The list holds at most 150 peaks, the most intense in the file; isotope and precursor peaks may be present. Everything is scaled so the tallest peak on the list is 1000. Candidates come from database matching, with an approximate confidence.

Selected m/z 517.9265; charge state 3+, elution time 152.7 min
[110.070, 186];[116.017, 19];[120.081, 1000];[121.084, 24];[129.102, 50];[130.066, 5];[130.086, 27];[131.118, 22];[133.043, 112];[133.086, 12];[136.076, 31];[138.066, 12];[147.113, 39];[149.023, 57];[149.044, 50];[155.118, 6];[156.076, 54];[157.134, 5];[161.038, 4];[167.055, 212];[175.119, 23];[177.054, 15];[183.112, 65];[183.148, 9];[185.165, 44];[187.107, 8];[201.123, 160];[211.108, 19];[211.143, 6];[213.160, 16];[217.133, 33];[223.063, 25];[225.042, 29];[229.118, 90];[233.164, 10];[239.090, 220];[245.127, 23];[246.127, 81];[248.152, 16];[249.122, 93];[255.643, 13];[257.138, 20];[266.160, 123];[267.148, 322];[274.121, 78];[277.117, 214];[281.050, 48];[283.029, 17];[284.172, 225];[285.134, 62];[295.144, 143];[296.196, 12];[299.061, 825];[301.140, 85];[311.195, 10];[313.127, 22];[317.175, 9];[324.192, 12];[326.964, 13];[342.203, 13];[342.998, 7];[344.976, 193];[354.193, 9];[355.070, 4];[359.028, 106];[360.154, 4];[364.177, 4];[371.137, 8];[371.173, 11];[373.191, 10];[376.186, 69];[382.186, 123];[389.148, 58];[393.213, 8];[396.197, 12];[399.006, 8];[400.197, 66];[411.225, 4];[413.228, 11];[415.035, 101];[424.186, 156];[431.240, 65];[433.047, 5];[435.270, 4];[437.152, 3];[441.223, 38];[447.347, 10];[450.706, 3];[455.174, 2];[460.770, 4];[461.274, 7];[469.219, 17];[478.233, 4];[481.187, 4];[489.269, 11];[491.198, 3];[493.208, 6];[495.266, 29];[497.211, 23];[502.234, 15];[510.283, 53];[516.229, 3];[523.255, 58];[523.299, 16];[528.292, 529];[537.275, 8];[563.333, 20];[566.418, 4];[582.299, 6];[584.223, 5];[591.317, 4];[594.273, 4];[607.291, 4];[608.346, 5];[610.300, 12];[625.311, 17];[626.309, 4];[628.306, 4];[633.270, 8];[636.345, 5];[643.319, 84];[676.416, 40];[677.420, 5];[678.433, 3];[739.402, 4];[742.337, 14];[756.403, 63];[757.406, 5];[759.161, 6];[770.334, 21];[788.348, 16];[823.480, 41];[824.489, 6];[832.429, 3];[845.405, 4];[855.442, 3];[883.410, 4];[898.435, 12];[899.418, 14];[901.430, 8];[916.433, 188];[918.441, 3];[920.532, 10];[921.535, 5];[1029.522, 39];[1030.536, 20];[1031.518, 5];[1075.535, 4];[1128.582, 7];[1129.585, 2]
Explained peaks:
y1 +K	147.113
y2 +H	284.172
y3 +F	431.240
y4 +P	528.292
y5 +D	643.319
y6 +I	756.403
y7 +C(+57.02)	916.433
y8 +I	1029.522
y9 +V	1128.582
b2 +FF	295.144
b3 +E	424.186
b4 +V	523.255
b5 +I	636.345
y1-18	129.102
y1-17	130.086
y2-18	266.160
y3-18	413.228
y4-18	510.283
y5-18	625.311
a2	267.148
a5	608.346
internal-VI-28	185.165
internal-EV-28	201.123
internal-EV-18	211.108
internal-VI	213.160
internal-PF-28	217.133
internal-EV	229.118
internal-PF	245.127
internal-IC(+57.02)-28	246.127
internal-FE-28	249.122
internal-FH-28	257.138
internal-IC(+57.02)	274.121
internal-FE	277.117
internal-FH	285.134
internal-EVI-18	324.192
internal-EVI	342.203
internal-DPF	360.154
internal-VIC(+57.02)	373.191
internal-FEV	376.186
internal-PFH	382.186
internal-C(+57.02)ID	389.148
internal-FEVI	489.269
internal-DPFH	497.211
internal-EVIC(+57.02)	502.234
Imm-H	110.070
Imm-F	120.081
Imm-C(cam)	133.043
Imm-F isotope	121.084
y5-18 isotope	626.309
y6 isotope	757.406
y9 isotope	1129.585
What it could be: {"FFEVIC(+57.02)IDPFHK": 0.99}
Precursor error: -1.0 ppm
Backbone bonds with an ion: 10 of 11
Measured neutral mass: 1550.758 Da
Stretches of unproven order: none

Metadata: This sample is of Schistosoma mansoni origin. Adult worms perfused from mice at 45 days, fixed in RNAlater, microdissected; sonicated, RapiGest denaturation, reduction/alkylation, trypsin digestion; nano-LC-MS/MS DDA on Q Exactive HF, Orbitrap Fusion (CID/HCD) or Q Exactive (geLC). Cleaved with trypsin.